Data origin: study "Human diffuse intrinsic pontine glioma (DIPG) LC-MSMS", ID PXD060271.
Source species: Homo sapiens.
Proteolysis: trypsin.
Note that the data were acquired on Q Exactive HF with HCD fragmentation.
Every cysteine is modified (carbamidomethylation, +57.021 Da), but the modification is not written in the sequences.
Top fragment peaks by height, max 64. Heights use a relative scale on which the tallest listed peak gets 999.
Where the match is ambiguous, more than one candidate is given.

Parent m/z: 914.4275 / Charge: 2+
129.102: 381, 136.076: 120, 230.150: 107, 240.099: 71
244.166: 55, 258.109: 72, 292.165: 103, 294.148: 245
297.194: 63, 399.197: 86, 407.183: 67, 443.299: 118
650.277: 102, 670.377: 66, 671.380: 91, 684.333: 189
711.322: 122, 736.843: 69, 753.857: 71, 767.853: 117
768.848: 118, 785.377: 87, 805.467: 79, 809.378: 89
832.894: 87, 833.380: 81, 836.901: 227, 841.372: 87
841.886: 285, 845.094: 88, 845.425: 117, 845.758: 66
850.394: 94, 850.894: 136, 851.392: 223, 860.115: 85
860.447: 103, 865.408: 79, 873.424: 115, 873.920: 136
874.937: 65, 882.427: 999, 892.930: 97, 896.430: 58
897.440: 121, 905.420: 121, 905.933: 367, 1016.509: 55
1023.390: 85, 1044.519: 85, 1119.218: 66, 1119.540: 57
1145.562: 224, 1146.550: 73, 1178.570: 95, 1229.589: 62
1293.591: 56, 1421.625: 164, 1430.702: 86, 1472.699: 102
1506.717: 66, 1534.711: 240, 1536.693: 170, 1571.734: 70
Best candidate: YKDQDEEDRELIM(+15.99)K (confidence 0.99)
Elemental formula: C76H122N20O30S
Precursor mass error: +2.6 ppm
Bonds covered: 8 of 13
Protein match: Ribosome quality control complex subunit NEMF (NEMF, O60524)
Organism: Homo sapiens
Identified fragments:
- 294.148: y2
- 805.467: y6
- 1178.570: y9
- 1293.591: y10
- 1536.693: y12
- 768.848: y12^2
- 832.894: y13^2
- 292.165: b2
- 650.277: b5
- 1023.390: b8
- 1421.625: b11
- 711.322: b11^2
- 1534.711: b12
- 767.853: b12^2
- 841.372: b13^2
- 129.102: y1-H2O
- 230.150: y2-CH4SO
- 736.843: y12-CH4SO^2
- 882.427: precursor-CH4SO^2
- 905.420: precursor-H2O^2
- 136.076: imm Y